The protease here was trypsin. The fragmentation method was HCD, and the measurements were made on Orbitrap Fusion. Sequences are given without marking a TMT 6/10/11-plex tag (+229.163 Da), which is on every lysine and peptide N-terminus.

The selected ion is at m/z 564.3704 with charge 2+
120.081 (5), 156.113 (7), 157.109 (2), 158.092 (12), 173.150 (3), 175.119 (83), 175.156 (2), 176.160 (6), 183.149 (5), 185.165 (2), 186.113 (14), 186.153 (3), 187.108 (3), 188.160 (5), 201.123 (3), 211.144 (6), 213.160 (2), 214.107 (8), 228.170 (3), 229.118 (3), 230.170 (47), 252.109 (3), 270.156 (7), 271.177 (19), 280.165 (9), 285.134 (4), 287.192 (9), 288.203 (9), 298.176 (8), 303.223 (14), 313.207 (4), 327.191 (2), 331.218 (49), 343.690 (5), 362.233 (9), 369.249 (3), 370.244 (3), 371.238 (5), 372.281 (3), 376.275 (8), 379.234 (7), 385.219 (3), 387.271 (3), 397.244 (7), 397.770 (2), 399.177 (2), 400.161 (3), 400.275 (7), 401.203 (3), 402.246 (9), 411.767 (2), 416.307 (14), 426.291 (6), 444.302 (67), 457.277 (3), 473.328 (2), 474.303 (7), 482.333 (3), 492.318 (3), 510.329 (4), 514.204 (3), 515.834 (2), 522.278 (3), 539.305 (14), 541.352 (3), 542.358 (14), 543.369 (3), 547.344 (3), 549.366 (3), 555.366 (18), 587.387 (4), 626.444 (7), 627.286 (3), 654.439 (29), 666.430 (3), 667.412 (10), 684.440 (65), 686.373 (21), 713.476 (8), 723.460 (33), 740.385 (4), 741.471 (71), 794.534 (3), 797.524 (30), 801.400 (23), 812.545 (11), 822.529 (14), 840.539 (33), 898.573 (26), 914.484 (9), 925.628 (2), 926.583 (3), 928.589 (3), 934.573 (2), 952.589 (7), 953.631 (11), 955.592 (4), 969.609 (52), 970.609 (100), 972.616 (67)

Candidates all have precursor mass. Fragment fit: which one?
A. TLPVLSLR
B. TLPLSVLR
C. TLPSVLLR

B, namely TLPLSVLR. Matched b and y ions stand at 10 for A, 14 for B and 10 for C.

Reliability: 0.99
Peak assignments:
175.119	y1
741.471	b5
444.302	b2
684.440	y6
331.218	b1
230.170	tag ion
840.539	b6
723.460	b5-H2O
797.524	y7
654.439	b4
271.177	y2-NH3
555.366	prec-H2O 2+
822.529	b6-H2O
416.307	a2
303.223	a1
158.092	y1-NH3
812.545	a6
953.631	b7
667.412	y6-NH3
288.203	y2
280.165	internal-PLS-H2O
298.176	internal-PLS
713.476	a5
626.444	a4
474.303	y4
397.244	internal-PLSV
426.291	b2-H2O
211.144	internal-LP
183.149	internal-LP-CO
510.329	internal-PLSVL
587.387	y5
370.244	y3-NH3
457.277	y4-NH3
201.123	internal-LS
541.352	b3
187.108	internal-SV
387.271	y3
666.430	y6-H2O
925.628	a7
185.165	internal-VL-CO
213.160	internal-VL
157.109	y1-H2O